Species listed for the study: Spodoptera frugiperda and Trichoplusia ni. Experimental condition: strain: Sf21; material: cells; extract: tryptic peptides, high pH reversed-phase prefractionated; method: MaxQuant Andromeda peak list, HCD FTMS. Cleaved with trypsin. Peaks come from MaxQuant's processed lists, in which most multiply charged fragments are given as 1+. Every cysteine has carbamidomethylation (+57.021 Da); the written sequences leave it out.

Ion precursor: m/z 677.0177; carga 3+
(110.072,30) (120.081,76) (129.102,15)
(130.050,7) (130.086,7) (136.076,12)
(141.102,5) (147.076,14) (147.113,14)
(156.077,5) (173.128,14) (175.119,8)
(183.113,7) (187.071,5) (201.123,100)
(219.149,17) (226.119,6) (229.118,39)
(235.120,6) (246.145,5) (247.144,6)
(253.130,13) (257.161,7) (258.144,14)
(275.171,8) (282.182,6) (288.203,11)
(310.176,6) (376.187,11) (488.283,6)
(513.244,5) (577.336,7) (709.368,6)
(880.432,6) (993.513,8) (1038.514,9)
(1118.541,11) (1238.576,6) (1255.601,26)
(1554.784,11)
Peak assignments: 110.072 = Imm-H, 120.081 = Imm-F, 129.102 = y1-H2O, 130.086 = y1-NH3, 147.113 = y1, 201.123 = a2, 219.149 = internal FV-CO, 229.118 = b2, 247.144 = internal FV, 257.161 = y2-H2O, 258.144 = y2-NH3, 275.171 = y2, 376.187 = b3, 488.283 = y4, 1118.541 = y10, 1238.576 = y11-NH3, 1255.601 = y11, 1554.784 = y14
Proposed peptide: DLFVSLVHNNSSLDNVQK
Match confidence: high
Elemental formula: C88H141N25O30
Monoisotopic mass: 2028.0276 Da
Mass error: +1.8 ppm
Source protein: Uncharacterized protein LOC126911644 (LOC126911644, A0A9R0DYI8)
Position in protein: 140-157
Taxon: Spodoptera frugiperda
Neutral mass: 2028.031 Da